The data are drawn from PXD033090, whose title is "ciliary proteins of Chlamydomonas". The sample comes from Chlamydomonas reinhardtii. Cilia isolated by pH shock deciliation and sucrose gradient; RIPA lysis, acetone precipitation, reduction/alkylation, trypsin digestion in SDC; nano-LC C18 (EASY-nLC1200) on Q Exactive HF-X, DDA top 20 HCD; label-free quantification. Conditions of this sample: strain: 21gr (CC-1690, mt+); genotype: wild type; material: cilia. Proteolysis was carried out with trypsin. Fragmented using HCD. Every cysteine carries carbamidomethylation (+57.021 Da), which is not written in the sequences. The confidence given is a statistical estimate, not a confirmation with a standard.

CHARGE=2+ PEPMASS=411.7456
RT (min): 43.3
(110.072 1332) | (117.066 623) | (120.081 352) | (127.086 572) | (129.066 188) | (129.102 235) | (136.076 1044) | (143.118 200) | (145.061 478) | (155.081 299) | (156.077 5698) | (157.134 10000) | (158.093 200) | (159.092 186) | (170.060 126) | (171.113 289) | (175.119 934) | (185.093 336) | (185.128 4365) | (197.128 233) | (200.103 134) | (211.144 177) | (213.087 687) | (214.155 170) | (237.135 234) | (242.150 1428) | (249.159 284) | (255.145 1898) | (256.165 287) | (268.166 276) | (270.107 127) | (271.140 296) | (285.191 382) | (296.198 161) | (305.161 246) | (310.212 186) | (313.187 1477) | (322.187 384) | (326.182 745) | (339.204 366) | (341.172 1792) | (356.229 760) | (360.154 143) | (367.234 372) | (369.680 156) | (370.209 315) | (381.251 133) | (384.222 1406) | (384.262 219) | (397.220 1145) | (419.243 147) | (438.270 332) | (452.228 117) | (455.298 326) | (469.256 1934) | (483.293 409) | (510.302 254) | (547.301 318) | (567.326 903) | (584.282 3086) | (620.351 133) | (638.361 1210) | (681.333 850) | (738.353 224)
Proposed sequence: ALAGLAAVH
Match probability: 99%
Modified residues: none
Formula: C37H63N11O10
Calculated monoisotopic mass: 821.4759 Da
Share of listed intensity explained: 59%
Cleavages seen: 7 of 8
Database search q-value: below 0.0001
Annotation:
110.072 immonium H
129.066 internal-AG
143.118 internal-GL-28
156.077 y(1)
157.134 a(2)
171.113 internal-GL
185.128 b(2)
237.135 y(2)-18
242.150 internal-LAG
255.145 y(2)
256.165 b(3)
285.191 a(4)
313.187 b(4)
326.182 y(3)
397.220 y(4)
510.302 y(5)
567.326 y(6)
638.361 y(7)